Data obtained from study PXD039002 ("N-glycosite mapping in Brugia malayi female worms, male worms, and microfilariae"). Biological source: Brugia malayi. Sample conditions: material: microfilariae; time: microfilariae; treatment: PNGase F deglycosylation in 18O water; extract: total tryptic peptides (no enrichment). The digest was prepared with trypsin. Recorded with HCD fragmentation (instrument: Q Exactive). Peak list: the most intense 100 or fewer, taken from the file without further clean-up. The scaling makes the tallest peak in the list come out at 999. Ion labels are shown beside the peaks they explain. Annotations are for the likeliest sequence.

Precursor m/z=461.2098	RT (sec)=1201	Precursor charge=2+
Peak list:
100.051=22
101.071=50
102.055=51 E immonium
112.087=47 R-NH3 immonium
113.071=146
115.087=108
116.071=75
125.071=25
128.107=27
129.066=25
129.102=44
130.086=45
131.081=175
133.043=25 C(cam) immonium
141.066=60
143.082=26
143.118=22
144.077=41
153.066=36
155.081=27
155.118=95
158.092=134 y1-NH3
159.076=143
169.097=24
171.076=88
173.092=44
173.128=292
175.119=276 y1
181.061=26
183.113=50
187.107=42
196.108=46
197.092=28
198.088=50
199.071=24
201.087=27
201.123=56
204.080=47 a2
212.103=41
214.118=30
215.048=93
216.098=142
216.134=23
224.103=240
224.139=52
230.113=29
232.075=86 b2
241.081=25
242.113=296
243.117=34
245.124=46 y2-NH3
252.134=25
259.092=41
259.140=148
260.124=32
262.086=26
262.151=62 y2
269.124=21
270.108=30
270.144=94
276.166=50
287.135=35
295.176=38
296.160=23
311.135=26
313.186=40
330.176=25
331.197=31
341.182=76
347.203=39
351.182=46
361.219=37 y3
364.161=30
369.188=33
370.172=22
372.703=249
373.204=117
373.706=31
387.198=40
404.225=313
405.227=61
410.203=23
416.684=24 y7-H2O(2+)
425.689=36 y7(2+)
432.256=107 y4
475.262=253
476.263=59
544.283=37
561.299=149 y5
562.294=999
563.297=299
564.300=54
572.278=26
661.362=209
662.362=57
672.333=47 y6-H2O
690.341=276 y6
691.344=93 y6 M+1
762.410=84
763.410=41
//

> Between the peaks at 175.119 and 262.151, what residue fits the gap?
A difference of 87.032 is observed; it matches serine (S), residue mass 87.032.

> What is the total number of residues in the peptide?
Residues: 8.

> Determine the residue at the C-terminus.
Arginine (R).

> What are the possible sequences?
#1 AC[+57.0215]EEAVSR | very high, 99%
Likely co-fragmented peptide: ASTVSAGATR [z=2] - b2 159.076, b3 260.124, y2 276.166, y3 347.203, y4 404.225, y5 475.262, y6 562.294, y7 661.362, y8 762.410